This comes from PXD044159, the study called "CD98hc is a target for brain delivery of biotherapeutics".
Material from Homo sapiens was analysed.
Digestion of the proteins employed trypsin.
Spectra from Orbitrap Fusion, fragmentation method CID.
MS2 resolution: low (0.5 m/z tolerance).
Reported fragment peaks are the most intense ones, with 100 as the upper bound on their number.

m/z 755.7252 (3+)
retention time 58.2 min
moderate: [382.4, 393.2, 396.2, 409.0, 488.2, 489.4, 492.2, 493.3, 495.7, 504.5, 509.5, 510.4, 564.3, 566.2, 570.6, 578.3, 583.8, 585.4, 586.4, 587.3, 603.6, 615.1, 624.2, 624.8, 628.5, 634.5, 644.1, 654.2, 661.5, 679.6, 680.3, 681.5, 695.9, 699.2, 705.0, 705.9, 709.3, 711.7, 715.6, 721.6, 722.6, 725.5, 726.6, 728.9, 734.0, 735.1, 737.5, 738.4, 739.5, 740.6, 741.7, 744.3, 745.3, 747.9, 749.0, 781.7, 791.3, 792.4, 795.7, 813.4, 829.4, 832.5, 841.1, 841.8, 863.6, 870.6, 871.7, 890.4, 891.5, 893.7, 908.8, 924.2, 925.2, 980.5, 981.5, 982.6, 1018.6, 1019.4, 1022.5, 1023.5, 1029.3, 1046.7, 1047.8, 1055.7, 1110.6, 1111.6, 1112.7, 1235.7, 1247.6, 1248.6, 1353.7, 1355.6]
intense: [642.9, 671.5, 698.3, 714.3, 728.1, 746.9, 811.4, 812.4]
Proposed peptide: [TMT6plex]-YTC[Carbamidomethyl]HVQHEGLPEPVTLR (near certain)
Precursor error: -1.6 ppm; Backbone bonds with an ion: 12 of 16; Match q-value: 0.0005; Precursor neutral mass: 2264.154 Da; Residues the ladder does not order: T2-C3, V14-R17
What each peak is: 728.1 b10++, 811.4 y7+, 642.9 b8++, 671.5 b9++, 714.3 y6+, 812.4 y7+ 13C, 585.4 y5+, 981.5 y9+, 488.2 y4+, 890.4 b5+, 841.1 b12++, 791.3 b4+, 1110.6 y10+, 1111.6 y10+ 13C, 393.2 b1+, 578.3 b7++, 654.2 b3+, 891.5 b5+ 13C, 586.4 y5+ 13C, 396.2 b4++, 792.4 b4+ 13C, 1247.6 y11+